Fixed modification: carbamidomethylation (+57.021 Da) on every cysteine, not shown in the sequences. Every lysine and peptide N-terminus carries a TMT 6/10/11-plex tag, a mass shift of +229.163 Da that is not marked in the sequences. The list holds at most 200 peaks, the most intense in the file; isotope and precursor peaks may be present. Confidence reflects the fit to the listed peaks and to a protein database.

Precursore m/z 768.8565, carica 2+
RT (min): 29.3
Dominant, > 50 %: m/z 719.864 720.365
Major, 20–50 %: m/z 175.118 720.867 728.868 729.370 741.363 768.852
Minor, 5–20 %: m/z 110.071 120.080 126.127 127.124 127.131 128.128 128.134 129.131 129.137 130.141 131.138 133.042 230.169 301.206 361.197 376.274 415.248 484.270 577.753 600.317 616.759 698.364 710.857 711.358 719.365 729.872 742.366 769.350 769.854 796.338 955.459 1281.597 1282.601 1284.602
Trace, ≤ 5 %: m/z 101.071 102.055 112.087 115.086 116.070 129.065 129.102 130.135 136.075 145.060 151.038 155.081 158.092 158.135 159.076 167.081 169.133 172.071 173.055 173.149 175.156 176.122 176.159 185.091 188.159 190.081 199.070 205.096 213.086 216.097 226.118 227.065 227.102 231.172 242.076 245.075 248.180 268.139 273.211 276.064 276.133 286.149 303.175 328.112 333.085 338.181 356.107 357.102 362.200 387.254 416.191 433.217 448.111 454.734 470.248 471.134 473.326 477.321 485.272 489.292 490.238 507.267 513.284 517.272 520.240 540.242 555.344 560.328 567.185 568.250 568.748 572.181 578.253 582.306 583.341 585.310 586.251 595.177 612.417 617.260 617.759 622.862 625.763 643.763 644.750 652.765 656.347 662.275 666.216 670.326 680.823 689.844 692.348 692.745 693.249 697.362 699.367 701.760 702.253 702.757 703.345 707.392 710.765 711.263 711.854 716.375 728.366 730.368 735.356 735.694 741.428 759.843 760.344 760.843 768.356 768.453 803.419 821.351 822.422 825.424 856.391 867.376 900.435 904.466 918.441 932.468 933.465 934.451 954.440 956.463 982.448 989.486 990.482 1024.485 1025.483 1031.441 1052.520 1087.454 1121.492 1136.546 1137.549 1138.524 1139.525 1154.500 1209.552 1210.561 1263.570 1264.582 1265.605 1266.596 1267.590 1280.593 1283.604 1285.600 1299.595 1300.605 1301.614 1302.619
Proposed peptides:
  ANS[+79.9663]VDAYGFQR: 0.99
Matched intensity: 58%
Protein match: Growth hormone-regulated TBC protein 1-A (grtp1a, Q6PBU5)
Protein positions: 27-37
Neutral mass: 1535.698 Da
Residues whose order the peaks leave open: none
Ions assigned:
imm. Q	101.071
imm. R-NH3	112.087
imm. F	120.080
reporter	126.127
reporter	127.124
reporter	127.131
reporter	128.128
reporter	128.134
reporter	129.131
reporter	129.137
reporter	130.135
reporter	130.141
reporter	131.138
imm. Y	136.075
y1-NH3	158.092
y1	175.118
y1 M+1	176.122
cleaved tag	230.169
cleaved tag M+1	231.172
a1	273.211
y2-NH3	286.149
b1	301.206
y2	303.175
a2	387.254
b2	415.248
y3-NH3	433.217
b3-H3PO4	484.270
b3-H3PO4 M+1	485.272
y4-NH3	490.238
y4	507.267
b4-H3PO4	583.341
y5	670.326
b5-H3PO4	698.364
b5-H3PO4 M+1	699.367
prec-H3PO4++	719.864
prec-H3PO4++ M+1	720.365
prec-H3PO4++ M+2	720.867
y6	741.363
y6 M+1	742.366
prec-H2O++	759.843
prec-NH3++	760.344
prec-NH3++ M+1	760.843
prec++	768.852
prec++ M+1	769.350
prec++ M+2	769.854
b5	796.338
y7	856.391
b6	867.376
b7-H3PO4	932.468
b7-H3PO4 M+1	933.465
y8	955.459
y8 M+1	956.463
b8-H3PO4	989.486
b8-H3PO4 M+1	990.482
y9-H3PO4	1024.485
y9-H3PO4 M+1	1025.483
b8	1087.454
b9-H3PO4	1136.546
b9-H3PO4 M+1	1137.549
y10-H3PO4	1138.524
y10-H3PO4 M+1	1139.525

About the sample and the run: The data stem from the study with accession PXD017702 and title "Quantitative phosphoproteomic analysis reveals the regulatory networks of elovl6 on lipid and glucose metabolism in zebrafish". Organism: Danio rerio. Sample details: material: liver; extract: IMAC phosphopeptide enrichment; tmt mix: wild type and elovl6 knockout livers. The protease here was trypsin. Mass spectrometer: Q Exactive Plus. Fragmentation method: HCD.